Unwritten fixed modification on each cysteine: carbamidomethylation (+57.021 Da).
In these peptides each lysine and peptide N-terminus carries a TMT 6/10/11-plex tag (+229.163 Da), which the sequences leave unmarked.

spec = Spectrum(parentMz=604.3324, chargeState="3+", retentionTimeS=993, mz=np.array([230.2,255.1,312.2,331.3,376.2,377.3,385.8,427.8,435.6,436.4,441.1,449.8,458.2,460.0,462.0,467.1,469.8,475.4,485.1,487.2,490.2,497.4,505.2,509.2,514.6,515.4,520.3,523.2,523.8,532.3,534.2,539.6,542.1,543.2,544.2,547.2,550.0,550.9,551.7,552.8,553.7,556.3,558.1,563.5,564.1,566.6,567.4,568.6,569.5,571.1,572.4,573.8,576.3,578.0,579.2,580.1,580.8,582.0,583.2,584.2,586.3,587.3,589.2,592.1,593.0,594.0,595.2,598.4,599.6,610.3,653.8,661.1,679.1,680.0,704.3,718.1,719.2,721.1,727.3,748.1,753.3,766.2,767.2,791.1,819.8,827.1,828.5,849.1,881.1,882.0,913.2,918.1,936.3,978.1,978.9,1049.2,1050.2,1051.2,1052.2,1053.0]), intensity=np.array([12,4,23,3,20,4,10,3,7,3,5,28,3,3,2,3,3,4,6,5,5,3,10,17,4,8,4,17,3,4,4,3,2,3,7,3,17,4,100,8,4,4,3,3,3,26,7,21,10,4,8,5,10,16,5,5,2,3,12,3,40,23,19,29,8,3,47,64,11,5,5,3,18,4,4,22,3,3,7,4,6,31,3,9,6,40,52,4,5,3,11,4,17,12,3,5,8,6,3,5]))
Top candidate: RQQQQFSSSEK (confidence 99%)
PTMs: only the fixed ones
Molecular formula: C71[13C]8H129N21[15N]2O25
Mass error: +0.8 ppm
Explained intensity: 29%
Backbone bonds with an ion: 6 of 10
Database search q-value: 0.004
Neutral mass: 1809.975 Da
Order not fixed by the main ion series: R1-Q5
Assignments: 376.2 (y1+), 377.3 (y1+ isotope), 385.8 (b4++ or b1+), 449.8 (b5++), 505.2 (y2+), 523.2 (b6++), 566.6 (b7++), 576.3 (y8-H2O++), 592.1 (y3+), 593.0 (y3+ isotope), 598.4 (precursor-H2O+++), 679.1 (y4+), 680.0 (y4+ isotope), 718.1 (b10++), 766.2 (y5+), 767.2 (y5+ isotope), 913.2 (y6+)

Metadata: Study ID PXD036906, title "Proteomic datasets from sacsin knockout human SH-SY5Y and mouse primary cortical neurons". organism=Mus musculus. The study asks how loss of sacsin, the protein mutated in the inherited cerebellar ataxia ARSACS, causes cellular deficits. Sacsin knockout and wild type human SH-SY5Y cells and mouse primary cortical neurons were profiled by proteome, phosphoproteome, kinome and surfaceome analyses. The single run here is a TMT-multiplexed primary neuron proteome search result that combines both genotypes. Proteolysis: trypsin. Dissociation method: CID. Fragment m/z values are accurate only to about 0.5.